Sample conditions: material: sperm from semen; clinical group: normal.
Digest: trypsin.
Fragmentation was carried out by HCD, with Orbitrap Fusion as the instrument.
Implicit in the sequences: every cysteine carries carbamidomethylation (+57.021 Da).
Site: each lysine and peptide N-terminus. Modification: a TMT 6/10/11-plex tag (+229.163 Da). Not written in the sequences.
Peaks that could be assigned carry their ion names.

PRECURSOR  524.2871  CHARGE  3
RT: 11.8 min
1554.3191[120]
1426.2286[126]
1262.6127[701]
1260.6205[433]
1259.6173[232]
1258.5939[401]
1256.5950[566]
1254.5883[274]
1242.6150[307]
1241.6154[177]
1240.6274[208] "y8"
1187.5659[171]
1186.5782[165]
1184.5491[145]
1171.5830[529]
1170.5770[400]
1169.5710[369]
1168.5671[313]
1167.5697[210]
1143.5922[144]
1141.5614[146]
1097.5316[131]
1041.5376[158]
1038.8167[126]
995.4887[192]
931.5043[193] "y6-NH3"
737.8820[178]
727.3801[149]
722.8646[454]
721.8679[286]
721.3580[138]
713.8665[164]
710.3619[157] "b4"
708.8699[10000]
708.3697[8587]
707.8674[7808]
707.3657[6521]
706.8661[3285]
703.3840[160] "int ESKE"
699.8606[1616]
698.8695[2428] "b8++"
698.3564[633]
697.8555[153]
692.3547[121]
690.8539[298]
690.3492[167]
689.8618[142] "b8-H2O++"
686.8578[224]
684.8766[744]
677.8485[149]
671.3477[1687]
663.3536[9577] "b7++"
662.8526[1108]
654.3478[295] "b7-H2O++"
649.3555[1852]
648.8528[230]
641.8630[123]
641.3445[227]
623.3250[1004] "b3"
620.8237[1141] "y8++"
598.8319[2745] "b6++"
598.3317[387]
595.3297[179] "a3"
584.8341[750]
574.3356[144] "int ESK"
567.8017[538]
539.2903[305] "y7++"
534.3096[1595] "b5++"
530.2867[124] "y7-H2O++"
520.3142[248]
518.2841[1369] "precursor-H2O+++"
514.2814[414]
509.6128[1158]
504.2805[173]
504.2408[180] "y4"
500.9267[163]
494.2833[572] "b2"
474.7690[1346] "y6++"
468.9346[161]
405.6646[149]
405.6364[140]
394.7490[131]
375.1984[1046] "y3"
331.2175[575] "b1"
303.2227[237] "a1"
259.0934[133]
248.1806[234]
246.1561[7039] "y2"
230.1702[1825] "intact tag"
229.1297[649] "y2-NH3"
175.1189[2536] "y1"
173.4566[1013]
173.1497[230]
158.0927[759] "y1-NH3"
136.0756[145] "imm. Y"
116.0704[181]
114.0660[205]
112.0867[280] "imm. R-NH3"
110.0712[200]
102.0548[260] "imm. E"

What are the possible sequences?
TYESKEEAR, probability 0.99

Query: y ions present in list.
y1, y2, y3, y4, y6, y7 and y8.

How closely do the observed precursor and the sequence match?
Computed m/z 524.2874, giving -0.6 ppm error.

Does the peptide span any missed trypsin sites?
The enzyme failed to cut after K5, giving a count of 1.

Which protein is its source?
Cathepsin F (CTSF, Q9UBX1), residues 197 to 205.